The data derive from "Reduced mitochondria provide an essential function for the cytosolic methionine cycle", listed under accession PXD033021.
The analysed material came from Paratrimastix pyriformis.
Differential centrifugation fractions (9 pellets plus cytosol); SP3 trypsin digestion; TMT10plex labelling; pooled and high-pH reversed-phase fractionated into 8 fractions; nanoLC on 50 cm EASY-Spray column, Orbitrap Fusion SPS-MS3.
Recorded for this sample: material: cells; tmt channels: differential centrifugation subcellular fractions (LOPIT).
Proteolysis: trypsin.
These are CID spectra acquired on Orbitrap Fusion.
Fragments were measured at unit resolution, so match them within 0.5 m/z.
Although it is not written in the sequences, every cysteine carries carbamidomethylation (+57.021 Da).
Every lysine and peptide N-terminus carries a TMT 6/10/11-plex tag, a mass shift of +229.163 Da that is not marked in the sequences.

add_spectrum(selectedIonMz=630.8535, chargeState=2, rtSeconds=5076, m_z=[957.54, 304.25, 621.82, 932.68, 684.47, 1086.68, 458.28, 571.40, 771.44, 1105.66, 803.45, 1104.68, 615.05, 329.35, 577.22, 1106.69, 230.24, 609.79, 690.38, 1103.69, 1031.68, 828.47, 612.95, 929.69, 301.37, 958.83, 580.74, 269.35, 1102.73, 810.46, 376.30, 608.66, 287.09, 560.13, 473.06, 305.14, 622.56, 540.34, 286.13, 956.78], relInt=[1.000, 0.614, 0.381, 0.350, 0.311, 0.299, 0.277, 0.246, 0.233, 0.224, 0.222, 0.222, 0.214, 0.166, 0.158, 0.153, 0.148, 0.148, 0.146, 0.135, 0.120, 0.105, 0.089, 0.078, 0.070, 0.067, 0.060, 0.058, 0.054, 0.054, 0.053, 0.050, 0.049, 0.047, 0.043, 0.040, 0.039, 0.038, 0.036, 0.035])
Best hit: VELLSGEER
How sure: 0.99
Runners-up: none
Chemical formula: C51[13C]4H94N13[15N]O19; Error: +0.0 ppm; Bond coverage: 8 of 8; Species: Paratrimastix pyriformis; Precursor neutral mass: 1259.692 Da
Peak assignments:
ion	m/z
y2	304.25
y5	577.22
y6	690.38
y7	803.45
y8	932.68
b1	329.35
b2	458.28
b3	571.40
b4	684.47
b5	771.44
b6	828.47
b7	957.54
b8	1086.68
y2-18	286.13
y2-17	287.09
y5-17	560.13
b6-18	810.46
a1	301.37
a7	929.69
precursor-18^2	621.82